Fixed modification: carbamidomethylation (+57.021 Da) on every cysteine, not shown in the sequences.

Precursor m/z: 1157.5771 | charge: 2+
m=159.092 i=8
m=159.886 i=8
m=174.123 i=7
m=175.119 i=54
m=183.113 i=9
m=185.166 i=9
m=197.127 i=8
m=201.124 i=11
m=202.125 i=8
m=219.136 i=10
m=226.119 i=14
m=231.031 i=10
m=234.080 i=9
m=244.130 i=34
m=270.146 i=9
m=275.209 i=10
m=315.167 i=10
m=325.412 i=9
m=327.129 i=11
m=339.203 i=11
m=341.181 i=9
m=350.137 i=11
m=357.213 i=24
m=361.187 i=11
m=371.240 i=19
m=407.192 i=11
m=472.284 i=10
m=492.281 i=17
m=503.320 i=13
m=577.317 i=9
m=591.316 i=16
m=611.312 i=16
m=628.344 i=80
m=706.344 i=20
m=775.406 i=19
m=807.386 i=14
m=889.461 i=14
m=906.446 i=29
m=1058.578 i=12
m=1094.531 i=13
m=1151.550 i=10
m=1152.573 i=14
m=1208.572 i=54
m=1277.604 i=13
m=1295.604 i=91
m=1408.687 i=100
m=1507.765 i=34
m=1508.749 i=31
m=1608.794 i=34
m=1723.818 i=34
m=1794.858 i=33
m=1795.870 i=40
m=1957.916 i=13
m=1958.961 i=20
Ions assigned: y1+ 175.119 | y3+ 361.187 | y6+ 628.344 | y7+ 775.406 | y10+ 1094.531 | y11+ 1151.550 | y12+ 1208.572 | y13+ 1295.604 | y15+ 1507.765 | y16+ 1608.794 | y17+ 1723.818 | y18+ 1794.858 | y19+ 1957.916 | b2+ 244.130 | b3+ 357.213 | b5+ 591.316 | b6+ 706.344 | b7+ 807.386 | b8+ 906.446 | b14+ 1408.687 | y6-NH3+ 611.312 | y13-H2O+ 1277.604 | b2-H2O+ 226.119 | b3-H2O+ 339.203 | internal-TV-H2O 183.113 | internal-TV 201.124 | internal-LSGG 315.167 | internal-YAN[Deamidated] 350.137 | y18+ 13C 1795.870
Top hit: KDLYAN[Deamidated]TVLSGGSTMFPGIADR - secure
Calculated mass: 2313.1311 Da | Precursor mass error: +3.7 ppm | Share of listed intensity explained: 74% | Backbone bonds with an ion: 16 of 21 | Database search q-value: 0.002 | Measured neutral mass: 2313.140 Da | Stretches of unproven order: K1-D2, S13-T14, P17-I19, A20-D21

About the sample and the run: Metaproteomic survey of the coral holobiont in nine reef-building coral species sampled as apparently healthy colonies or colonies with Stony Coral Tissue Loss Disease (SCTLD), to find molecular traits of disease progression shared across species. The runs here cover six species. Sample conditions: organism: Pseudodiploria clivosa; material: coral nubbin (tissue with skeleton). Enzyme used for proteolysis: trypsin. The mass spectrometer was Orbitrap Fusion Lumos.